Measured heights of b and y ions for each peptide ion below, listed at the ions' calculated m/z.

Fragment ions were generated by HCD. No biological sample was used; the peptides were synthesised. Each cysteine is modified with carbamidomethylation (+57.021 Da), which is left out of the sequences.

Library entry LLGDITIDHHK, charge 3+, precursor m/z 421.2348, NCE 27
<pre>
518.265;100.0 y9^2+
574.807;58.2 y10^2+
750.389;54.6 y6
421.231;38.8 y3
649.342;29.4 y5
432.240;26.4 y7^2+
536.258;25.0 y4
227.175;23.2 b2
284.172;19.9 y2
375.698;16.0 y6^2+
147.113;14.1 y1
489.754;13.0 y8^2+
399.224;5.4 b4
978.500;4.4 y8
978.525;4.4 b9
863.473;4.4 y7
1035.522;4.3 y9
325.174;3.7 y5^2+
</pre>

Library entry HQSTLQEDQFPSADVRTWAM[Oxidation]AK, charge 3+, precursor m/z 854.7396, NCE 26
<pre>
1149.047;100.0 y20^2+
266.125;47.1 b2
1214.544;34.0 b10
1348.668;27.6 y12
489.763;24.0 y8^2+
1067.475;20.4 b9
939.417;18.2 b8
567.289;17.7 b5
998.465;16.9 y17^2+
1173.034;14.8 b20^2+
842.384;14.4 b15^2+
1055.007;14.3 y18^2+
1105.531;13.8 y19^2+
674.838;13.6 y12^2+
</pre>

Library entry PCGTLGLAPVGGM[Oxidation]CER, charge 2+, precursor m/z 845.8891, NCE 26
<pre>
921.392;100.0 y8
992.429;47.9 y9
770.387;38.1 b8
1162.534;34.8 y11
699.349;17.6 b7
416.160;15.9 b4
529.244;15.9 b5
258.091;14.9 b2
725.271;12.4 y6
1105.513;10.9 y10
315.112;8.6 b3
1433.688;8.1 y14
1275.618;7.9 y12
966.508;6.5 b10
586.265;6.3 b6
175.119;3.8 y1
824.339;3.5 y7
668.249;2.6 y5
797.363;2.5 y15^2+
867.439;1.3 b9
1023.529;1.3 b11
464.192;1.2 y3
717.347;0.6 y14^2+
304.162;0.5 y2
</pre>

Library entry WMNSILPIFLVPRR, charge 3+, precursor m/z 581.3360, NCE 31
<pre>
712.940;100.0 y12^2+
778.461;39.3 y13^2+
655.919;26.9 y11^2+
499.319;26.1 y8^2+
555.861;23.9 y9^2+
612.403;13.1 y10^2+
997.631;8.9 y8
318.127;7.0 b2
428.273;4.7 y3
175.119;4.0 y1
784.445;2.3 b13^2+
640.425;1.7 y5
787.494;1.7 y6
432.170;1.6 b3
527.341;1.4 y4
1110.715;1.4 y9
394.250;1.1 y6^2+
519.202;0.8 b4
900.578;0.6 y7
450.793;0.5 y7^2+
320.716;0.4 y5^2+
</pre>

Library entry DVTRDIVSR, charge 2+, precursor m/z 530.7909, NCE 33
<pre>
473.277;100.0 y8^2+
474.303;29.5 y4
175.119;28.5 y1
587.278;28.1 b5
589.330;23.9 y5
799.431;23.4 b7
700.362;15.6 b6
886.463;13.6 b8
215.103;13.2 b2
262.151;10.1 y2
472.251;7.0 b4
423.743;6.9 y7^2+
361.219;6.9 y3
373.219;2.5 y6^2+
316.150;2.2 b3
</pre>

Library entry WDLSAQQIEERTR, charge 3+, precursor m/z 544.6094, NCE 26
<pre>
665.857;100.0 y11^2+
723.371;89.1 y12^2+
609.315;71.9 y10^2+
565.799;22.8 y9^2+
302.114;19.0 b2
530.281;10.8 y8^2+
466.251;3.5 y7^2+
415.198;2.4 b3
281.159;1.2 y4^2+
561.310;1.1 y4
402.222;1.0 y6^2+
432.268;0.9 y3
175.119;0.8 y1
216.638;0.8 y3^2+
345.680;0.8 y5^2+
502.230;0.3 b4
276.167;0.2 y2
573.267;0.2 b5
</pre>

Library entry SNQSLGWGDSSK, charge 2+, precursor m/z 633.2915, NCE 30
<pre>
736.326;100.0 y7
936.442;61.6 y9
493.225;47.5 y5
849.410;40.9 y8
202.082;30.0 b2
679.305;23.1 y6
147.113;21.2 y1
330.141;16.1 b3
321.177;15.2 y3
1064.501;14.0 y10
234.145;10.8 y2
417.173;9.7 b4
532.754;6.7 y10^2+
773.358;6.5 b7
436.204;6.2 y4
587.278;3.9 b6
425.209;3.8 y8^2+
530.257;3.6 b5
</pre>

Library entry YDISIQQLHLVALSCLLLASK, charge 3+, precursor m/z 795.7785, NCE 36
<pre>
279.098;100.0 b2
305.182;42.3 y3
234.145;41.6 y2
418.266;35.4 y4
1075.618;27.0 y10
147.113;25.5 y1
891.497;23.3 y8
1174.686;20.0 y11
1287.771;16.9 y12
531.350;15.9 y5
1004.581;14.4 y9
1424.829;14.1 y13
392.182;10.5 b3
479.214;9.7 b4
804.465;9.3 y7
997.577;8.9 y18^2+
644.434;7.5 y6
954.061;3.1 y17^2+
712.918;2.9 y13^2+
1537.913;2.6 y14
446.252;2.3 y8^2+
</pre>

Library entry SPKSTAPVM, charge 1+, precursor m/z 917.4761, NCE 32
<pre>
572.304;100.0 b6
313.187;27.8 b3
346.180;21.8 y3
400.219;16.7 b4
501.267;16.0 b5
185.092;15.1 b2
768.425;9.7 b8
733.391;9.0 y7
417.217;7.3 y4
</pre>

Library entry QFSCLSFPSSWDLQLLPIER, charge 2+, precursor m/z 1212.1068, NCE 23
<pre>
514.298;100.0 y4
1553.832;35.9 y13
870.381;26.7 b7
627.382;20.0 y5
868.525;7.5 y7
723.313;7.5 b6
1074.543;7.1 y18^2+
636.281;6.3 b5
1369.747;6.1 y11
175.119;5.4 y1
1096.636;5.2 y9
740.466;5.2 y6
981.609;4.6 y8
1700.901;2.6 y14
1282.715;2.5 y10
304.162;2.4 y2
523.197;2.4 b4
276.134;2.1 b2
</pre>

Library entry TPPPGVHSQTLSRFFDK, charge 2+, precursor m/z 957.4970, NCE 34
<pre>
858.447;100.0 y15^2+
906.973;43.1 y16^2+
1715.886;33.9 y15
199.108;30.0 b2
809.920;28.4 y14^2+
1618.834;26.2 y14
1228.632;19.4 y10
1365.691;17.1 y11
296.160;13.0 b3
884.444;10.0 b16^2+
683.349;8.7 y11^2+
147.113;7.6 y1
1521.781;6.3 y13
</pre>

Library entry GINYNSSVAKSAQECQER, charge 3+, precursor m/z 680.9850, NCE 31
<pre>
797.368;100.0 y14^2+
935.921;92.4 y16^2+
1007.421;72.5 y8
740.346;59.6 y13^2+
878.900;57.2 y15^2+
285.156;47.6 b3
171.113;40.0 b2
696.830;33.7 y12^2+
603.780;28.9 y10^2+
920.389;27.9 y7
849.352;26.3 y6
1206.553;26.3 y10
1135.516;23.2 y9
721.293;22.9 y5
653.314;19.0 y11^2+
568.262;16.7 y9^2+
592.251;16.3 y4
175.119;10.9 y1
448.219;5.3 b4
1305.622;4.4 y11
304.162;4.2 y2
432.220;4.0 y3
1392.654;3.8 y12
736.326;1.6 b7
1479.686;1.5 y13
296.629;1.1 y4^2+
</pre>

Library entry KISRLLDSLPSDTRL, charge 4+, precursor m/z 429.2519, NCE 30
<pre>
389.251;100.0 y3
457.277;69.8 b8^2+
591.310;68.3 y5
344.685;67.5 y6^2+
688.362;47.9 y6
504.278;32.7 y4
413.761;29.5 b7^2+
513.819;28.3 b9^2+
913.547;16.4 b8
826.515;9.8 b7
356.247;9.0 b6^2+
132.102;7.3 y1
711.488;4.0 b6
401.227;3.3 y7^2+
288.203;3.1 y2
485.319;2.5 b4
598.404;2.4 b5
299.705;2.0 b5^2+
329.218;1.5 b3
242.186;1.5 b2
1026.631;0.9 b9
243.163;0.8 b4^2+
252.642;0.8 y4^2+
</pre>